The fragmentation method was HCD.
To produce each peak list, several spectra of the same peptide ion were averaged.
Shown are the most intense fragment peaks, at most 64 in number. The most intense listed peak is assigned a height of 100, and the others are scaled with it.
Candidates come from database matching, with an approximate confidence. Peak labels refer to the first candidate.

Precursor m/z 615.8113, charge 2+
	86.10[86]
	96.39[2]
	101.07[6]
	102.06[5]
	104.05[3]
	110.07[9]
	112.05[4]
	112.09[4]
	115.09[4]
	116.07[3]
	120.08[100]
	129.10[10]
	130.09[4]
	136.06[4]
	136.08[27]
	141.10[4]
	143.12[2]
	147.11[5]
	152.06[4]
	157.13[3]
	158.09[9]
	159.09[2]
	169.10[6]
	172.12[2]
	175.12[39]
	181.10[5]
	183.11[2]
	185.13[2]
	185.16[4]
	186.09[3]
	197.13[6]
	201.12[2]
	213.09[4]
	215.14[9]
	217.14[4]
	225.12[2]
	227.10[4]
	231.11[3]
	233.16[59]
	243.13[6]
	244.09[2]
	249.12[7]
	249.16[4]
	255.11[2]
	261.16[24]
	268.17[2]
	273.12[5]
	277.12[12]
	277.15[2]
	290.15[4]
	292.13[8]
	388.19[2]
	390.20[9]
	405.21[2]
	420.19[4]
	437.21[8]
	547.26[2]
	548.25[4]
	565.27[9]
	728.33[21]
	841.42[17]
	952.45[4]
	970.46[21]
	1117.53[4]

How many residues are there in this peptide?
Residue count: 9.

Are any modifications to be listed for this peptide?
No modifications to list.

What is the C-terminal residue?
R = arginine.

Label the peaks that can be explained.
86.10 Imm-L/I | 101.07 Imm-Q | 102.06 Imm-E | 112.09 Imm-R-NH3 | 120.08 Imm-F | 136.08 Imm-Y | 158.09 y1-NH3+ | 175.12 y1+ | 215.14 int. EL-CO | 225.12 int. EL-H2O | 233.16 a2+ | 243.13 int. EL | 249.12 int. FE-CO | 249.16 int. LY-CO | 261.16 b2+ | 273.12 y2-NH3+ | 277.12 int. FE | 277.15 int. LY | 290.15 y2+ | 292.13 int. YQ | 390.20 b3+ | 405.21 int. LYQ | 420.19 y3-NH3+ | 437.21 y3+ | 547.26 y4-H2O+ | 548.25 y4-NH3+ | 565.27 y4+ | 728.33 y5+ | 841.42 y6+ | 952.45 y7-H2O+ | 970.46 y7+ | 1117.53 y8+

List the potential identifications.
  LFELYQFDR [0.99]

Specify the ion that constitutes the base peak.
It is Imm-F at m/z 120.08: the immonium ion of phenylalanine.

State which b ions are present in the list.
b2 and b3.

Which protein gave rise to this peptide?
RepFIB replication protein A (repB, Q57154), residues 177 to 185.